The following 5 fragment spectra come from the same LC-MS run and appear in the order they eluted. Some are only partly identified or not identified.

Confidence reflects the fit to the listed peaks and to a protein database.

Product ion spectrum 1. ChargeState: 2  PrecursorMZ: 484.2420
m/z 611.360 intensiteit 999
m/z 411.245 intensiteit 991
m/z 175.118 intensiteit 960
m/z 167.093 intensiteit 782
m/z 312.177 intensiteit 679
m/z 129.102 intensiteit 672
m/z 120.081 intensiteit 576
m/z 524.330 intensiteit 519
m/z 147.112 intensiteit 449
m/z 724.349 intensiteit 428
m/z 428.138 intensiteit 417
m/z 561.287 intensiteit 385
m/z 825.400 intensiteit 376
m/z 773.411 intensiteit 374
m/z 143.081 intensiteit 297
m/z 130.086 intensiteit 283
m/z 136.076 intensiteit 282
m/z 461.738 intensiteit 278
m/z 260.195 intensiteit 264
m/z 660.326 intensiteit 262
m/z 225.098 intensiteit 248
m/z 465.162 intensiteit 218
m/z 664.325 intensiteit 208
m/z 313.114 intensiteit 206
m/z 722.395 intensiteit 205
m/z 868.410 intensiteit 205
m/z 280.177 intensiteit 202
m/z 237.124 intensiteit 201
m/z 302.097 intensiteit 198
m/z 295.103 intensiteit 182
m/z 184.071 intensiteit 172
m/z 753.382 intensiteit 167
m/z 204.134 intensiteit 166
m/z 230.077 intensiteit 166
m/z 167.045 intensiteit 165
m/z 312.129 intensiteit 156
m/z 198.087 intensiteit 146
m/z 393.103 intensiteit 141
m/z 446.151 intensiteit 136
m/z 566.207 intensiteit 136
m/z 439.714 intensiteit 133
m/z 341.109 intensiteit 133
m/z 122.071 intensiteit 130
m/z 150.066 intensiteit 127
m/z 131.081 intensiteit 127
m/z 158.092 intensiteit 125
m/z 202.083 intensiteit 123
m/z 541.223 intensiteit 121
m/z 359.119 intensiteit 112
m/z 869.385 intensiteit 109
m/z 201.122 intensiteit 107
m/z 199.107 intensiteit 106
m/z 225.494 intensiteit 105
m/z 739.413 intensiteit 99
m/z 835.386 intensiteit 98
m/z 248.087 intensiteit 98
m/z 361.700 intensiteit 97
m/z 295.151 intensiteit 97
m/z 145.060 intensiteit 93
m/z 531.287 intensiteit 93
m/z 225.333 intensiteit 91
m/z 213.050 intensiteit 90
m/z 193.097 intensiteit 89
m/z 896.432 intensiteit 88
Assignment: AATYD[+57.0215]EIK
Assignment confidence: 0.40
Competing matches: AATYDE[+57.0215]IK (0.35); none of these (0.25)
Assignments (top candidate):
| m/z | ion |
|---|---|
| 147.11 | y1+ |
| 260.20 | y2+ |
| 561.29 | y4+ |
| 724.35 | y5+ |
| 825.40 | y6+ |
| 896.43 | y7+ |
| 143.08 | b2+ |
| 129.10 | y1-H2O+ |
| 130.09 | y1-NH3+ |
| 439.71 | y7-H2O++ |
| 136.08 | Y immonium |

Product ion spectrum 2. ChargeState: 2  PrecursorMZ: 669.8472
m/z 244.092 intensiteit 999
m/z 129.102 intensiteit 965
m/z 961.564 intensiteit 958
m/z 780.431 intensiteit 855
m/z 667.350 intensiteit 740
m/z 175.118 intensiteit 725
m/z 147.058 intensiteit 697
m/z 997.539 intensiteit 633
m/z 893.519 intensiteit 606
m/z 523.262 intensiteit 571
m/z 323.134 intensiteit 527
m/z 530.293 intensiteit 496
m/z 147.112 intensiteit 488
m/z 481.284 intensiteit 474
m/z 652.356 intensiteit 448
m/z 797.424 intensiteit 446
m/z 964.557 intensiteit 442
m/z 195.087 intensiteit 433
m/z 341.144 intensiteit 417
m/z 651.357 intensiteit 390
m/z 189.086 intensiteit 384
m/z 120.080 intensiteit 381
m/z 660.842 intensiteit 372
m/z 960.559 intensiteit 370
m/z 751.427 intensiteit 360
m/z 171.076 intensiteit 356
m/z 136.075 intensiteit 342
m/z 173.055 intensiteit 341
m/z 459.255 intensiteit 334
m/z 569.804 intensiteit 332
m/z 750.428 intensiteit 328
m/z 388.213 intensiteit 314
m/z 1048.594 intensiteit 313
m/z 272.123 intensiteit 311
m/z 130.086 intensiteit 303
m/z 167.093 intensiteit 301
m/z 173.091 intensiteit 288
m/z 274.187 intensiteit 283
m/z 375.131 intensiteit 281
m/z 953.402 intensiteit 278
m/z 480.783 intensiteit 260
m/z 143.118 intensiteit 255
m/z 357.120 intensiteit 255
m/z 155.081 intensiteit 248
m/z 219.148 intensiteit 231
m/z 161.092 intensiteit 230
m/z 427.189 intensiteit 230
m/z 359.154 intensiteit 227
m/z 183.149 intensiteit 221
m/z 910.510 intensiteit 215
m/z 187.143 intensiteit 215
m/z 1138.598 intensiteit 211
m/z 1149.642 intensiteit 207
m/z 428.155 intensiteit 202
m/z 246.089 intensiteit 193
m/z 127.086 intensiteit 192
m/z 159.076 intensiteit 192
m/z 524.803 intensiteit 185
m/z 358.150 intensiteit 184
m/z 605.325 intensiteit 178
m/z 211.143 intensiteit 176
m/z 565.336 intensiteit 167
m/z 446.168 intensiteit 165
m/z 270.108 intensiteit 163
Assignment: EAC[+71.0371]AILHAAGPSK
Assignment confidence: 0.75
Competing matches: none of these (0.25)
Assignments:
| m/z | ion |
|---|---|
| 147.11 | y1+ |
| 388.21 | y4+ |
| 459.26 | y5+ |
| 530.29 | y6+ |
| 667.35 | y7+ |
| 780.43 | y8+ |
| 893.52 | y9+ |
| 964.56 | y10+ |
| 1138.60 | y11+ |
| 569.80 | y11++ |
| 605.33 | y12++ |
| 375.13 | b3+ |
| 446.17 | b4+ |
| 129.10 | y1-H2O+ |
| 130.09 | y1-NH3+ |
| 357.12 | b3-H2O+ |
| 428.16 | b4-H2O+ |
| 173.09 | a2+ |
| 660.84 | p-H2O++ |

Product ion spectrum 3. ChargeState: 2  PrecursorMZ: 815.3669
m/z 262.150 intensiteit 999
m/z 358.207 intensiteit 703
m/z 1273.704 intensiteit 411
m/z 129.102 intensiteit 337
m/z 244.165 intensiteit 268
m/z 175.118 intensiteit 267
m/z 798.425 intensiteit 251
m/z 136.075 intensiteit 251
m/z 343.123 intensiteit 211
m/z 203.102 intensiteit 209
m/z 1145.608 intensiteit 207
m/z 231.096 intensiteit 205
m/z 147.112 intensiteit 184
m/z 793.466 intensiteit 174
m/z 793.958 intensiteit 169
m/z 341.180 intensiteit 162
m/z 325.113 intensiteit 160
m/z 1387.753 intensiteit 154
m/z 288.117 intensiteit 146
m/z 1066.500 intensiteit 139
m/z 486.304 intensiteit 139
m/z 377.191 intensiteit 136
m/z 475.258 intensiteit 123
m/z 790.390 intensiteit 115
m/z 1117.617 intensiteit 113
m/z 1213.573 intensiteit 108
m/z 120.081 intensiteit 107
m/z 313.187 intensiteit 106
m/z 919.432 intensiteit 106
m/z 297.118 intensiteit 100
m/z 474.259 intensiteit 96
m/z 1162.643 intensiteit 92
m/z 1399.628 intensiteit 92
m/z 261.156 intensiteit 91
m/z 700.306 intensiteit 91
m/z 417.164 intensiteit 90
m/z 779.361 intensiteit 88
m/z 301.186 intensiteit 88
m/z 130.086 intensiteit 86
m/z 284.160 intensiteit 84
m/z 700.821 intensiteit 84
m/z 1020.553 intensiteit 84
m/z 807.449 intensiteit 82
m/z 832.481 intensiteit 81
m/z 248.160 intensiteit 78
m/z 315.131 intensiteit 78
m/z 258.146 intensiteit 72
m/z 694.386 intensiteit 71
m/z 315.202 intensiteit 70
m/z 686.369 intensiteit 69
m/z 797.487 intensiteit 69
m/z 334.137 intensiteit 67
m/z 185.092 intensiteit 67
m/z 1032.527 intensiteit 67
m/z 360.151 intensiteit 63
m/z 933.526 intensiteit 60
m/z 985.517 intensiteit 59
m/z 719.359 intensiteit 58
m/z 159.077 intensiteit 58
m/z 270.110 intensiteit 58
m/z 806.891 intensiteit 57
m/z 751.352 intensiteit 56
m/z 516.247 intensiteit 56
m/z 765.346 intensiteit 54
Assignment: TEGEFFEAEKE[+57.0215]EK
Assignment confidence: 0.35
Competing matches: TEGEFFEAE[+57.0215]KEEK (0.30); TEGEFFEAEKEE[+57.0215]K (0.05); none of these (0.30)
Assignments (top candidate):
| m/z | ion |
|---|---|
| 147.11 | y1+ |
| 719.36 | y5+ |
| 790.39 | y6+ |
| 919.43 | y7+ |
| 1066.50 | y8+ |
| 1213.57 | y9+ |
| 1399.63 | y11+ |
| 231.10 | b2+ |
| 288.12 | b3+ |
| 417.16 | b4+ |
| 129.10 | y1-H2O+ |
| 130.09 | y1-NH3+ |
| 258.15 | y2-H2O+ |
| 270.11 | b3-H2O+ |
| 203.10 | a2+ |
| 120.08 | F immonium |

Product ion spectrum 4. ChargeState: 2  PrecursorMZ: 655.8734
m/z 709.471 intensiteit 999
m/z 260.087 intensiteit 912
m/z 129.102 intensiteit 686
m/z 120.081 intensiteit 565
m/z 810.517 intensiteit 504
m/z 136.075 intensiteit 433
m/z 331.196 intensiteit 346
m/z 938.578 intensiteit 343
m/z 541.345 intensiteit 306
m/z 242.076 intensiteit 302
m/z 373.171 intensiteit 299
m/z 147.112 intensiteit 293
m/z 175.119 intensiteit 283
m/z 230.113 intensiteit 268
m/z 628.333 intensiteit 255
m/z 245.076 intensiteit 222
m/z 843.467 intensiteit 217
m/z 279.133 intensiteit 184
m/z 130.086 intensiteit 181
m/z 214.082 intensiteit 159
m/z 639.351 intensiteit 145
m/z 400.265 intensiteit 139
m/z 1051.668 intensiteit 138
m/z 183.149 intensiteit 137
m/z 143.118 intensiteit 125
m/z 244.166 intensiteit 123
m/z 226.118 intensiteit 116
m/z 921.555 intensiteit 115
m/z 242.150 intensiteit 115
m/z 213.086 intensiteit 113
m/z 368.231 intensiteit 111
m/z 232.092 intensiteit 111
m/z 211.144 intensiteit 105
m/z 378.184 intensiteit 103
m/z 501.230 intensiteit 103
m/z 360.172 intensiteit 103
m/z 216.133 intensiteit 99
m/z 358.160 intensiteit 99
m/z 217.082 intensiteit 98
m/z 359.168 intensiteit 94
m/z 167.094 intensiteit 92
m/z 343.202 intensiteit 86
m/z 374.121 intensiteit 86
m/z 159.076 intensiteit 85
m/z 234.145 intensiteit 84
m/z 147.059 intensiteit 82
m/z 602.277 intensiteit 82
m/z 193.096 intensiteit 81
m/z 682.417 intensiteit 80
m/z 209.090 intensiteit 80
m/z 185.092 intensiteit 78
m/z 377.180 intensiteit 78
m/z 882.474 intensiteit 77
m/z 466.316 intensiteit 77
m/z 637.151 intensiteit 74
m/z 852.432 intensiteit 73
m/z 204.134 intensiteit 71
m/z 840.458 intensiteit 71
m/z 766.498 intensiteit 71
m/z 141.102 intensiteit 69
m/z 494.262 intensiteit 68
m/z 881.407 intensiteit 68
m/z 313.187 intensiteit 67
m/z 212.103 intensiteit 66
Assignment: [+57.0215]-SDLQTPLVRPK
Assignment confidence: 0.50
Competing matches: SD[+57.0215]LQTPLVRPK (0.25); none of these (0.25)
Assignments (top candidate):
| m/z | ion |
|---|---|
| 147.11 | y1+ |
| 244.17 | y2+ |
| 400.27 | y3+ |
| 709.47 | y6+ |
| 810.52 | y7+ |
| 938.58 | y8+ |
| 1051.67 | y9+ |
| 260.09 | b2+ |
| 373.17 | b3+ |
| 501.23 | b4+ |
| 602.28 | b5+ |
| 129.10 | y1-H2O+ |
| 130.09 | y1-NH3+ |
| 921.56 | y8-NH3+ |
| 242.08 | b2-H2O+ |
| 232.09 | a2+ |
| 466.32 | int. PLVR |

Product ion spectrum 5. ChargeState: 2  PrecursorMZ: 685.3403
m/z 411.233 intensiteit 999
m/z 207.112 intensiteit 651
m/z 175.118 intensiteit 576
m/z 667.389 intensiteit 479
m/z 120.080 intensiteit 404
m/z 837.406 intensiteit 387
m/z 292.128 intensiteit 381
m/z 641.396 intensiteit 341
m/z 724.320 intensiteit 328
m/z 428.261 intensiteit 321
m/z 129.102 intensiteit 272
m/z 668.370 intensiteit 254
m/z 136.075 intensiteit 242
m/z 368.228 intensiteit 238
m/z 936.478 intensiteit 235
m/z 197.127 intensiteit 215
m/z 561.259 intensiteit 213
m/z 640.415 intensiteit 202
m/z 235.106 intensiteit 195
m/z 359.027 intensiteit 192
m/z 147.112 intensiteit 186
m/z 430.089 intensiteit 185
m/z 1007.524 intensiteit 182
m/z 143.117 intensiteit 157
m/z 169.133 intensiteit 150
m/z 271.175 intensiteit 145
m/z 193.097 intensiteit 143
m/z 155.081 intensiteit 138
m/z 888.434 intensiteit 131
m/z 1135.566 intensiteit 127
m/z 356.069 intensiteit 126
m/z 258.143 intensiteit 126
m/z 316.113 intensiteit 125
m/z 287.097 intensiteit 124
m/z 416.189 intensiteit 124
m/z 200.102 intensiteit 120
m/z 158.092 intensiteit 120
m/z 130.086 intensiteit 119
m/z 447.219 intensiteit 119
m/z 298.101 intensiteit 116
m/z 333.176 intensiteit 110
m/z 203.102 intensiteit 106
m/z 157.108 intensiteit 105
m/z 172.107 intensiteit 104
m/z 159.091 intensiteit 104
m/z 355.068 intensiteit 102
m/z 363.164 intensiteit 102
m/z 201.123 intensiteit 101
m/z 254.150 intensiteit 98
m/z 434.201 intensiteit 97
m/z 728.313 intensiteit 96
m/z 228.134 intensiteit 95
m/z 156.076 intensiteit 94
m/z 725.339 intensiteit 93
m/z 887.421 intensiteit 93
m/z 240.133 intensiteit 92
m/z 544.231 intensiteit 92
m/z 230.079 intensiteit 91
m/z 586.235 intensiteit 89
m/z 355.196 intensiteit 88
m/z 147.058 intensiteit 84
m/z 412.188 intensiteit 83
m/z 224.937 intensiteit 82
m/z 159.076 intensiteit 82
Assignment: SFGAAVIYNNE[+57.0215]K
Assignment confidence: 0.90
Cleavages seen: 10 of 11
Assignments:
| m/z | ion |
|---|---|
| 147.11 | y1+ |
| 333.18 | y2+ |
| 447.22 | y3+ |
| 561.26 | y4+ |
| 724.32 | y5+ |
| 837.41 | y6+ |
| 936.48 | y7+ |
| 1135.57 | y10+ |
| 235.11 | b2+ |
| 292.13 | b3+ |
| 363.16 | b4+ |
| 434.20 | b5+ |
| 129.10 | y1-H2O+ |
| 130.09 | y1-NH3+ |
| 544.23 | y4-NH3+ |
| 416.19 | b5-H2O+ |
| 207.11 | a2+ |
| 200.10 | int. GAA |
| 120.08 | F immonium |
| 136.08 | Y immonium |

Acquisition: The sample was sourced from Arabidopsis thaliana. Sample details: material: anthers; time: flower stage 12-15; extract: immunoprecipitate. The protease used was trypsin. Mass spectrometer LTQ, fragmentation HCD.